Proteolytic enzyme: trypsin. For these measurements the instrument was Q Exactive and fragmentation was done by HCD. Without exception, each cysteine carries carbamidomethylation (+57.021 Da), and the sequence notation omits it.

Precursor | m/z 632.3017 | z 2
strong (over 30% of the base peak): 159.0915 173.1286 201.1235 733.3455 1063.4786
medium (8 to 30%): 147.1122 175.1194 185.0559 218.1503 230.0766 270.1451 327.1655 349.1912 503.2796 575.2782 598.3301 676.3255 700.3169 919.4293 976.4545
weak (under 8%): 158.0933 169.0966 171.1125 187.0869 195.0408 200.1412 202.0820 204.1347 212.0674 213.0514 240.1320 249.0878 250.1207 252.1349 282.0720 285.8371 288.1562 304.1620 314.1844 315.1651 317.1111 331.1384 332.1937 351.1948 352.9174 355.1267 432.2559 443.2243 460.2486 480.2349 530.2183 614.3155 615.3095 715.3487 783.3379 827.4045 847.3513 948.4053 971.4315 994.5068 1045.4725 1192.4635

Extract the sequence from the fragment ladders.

Converting the precursor at m/z 632.3017 (2+) to neutral mass gives 1262.589 Da.

We read the y series from the C-terminus, starting from water plus a proton (19.018):
y1 147.1122: +128.0944 = K
y2 204.1347: +57.0225 = G
y3 332.1937: +128.0590 = Q
y4 460.2486: +128.0549 = Q
y5 575.2782: +115.0296 = D
y6 676.3255: +101.0473 = T
y7 733.3455: +57.0200 = G
y8 919.4293: +186.0838 = W
y9 976.4545: +57.0252 = G
y10 1063.4786: +87.0241 = S
MH+ - last y ion: 200.12 = a gap, perhaps L/I + S, or T + V

b ions in order from the N-terminus, measured from a proton (1.007):
b2 201.1235: +200.1162 = a gap, perhaps L/I + S, or T + V
b3 288.1562: +87.0327 = S

Combined: {200.1162}SGWGTDQQGK. These steps give only the mass of each gap.

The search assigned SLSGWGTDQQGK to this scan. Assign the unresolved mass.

The gap of 200.1162 is SL, calculated 200.116.
The peptide's calculated mass is 1262.589 Da.

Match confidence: 99%
Annotated peaks:
y1: 147.1122
immonium W: 159.0915
a2: 173.1286
b2: 201.1235
y2: 204.1347
b3-H2O: 270.1451
b3: 288.1562
y3-H2O: 314.1844
y3-NH3: 315.1651
b4-H2O: 327.1655
int(SGW): 331.1384
y3: 332.1937
y4-NH3: 443.2243
y4: 460.2486
y5: 575.2782
y6: 676.3255
y7-H2O: 715.3487
y7: 733.3455
y8: 919.4293
y9: 976.4545
y10-H2O: 1045.4725
y10: 1063.4786
Looks chimeric with: DNSTM(ox)GYMMAK (2+, m/z 632.75): y2 218.1503, b2 230.0766, b3 317.1111, y3 349.1912, y6 700.3169, y7 847.3513, y8 948.4053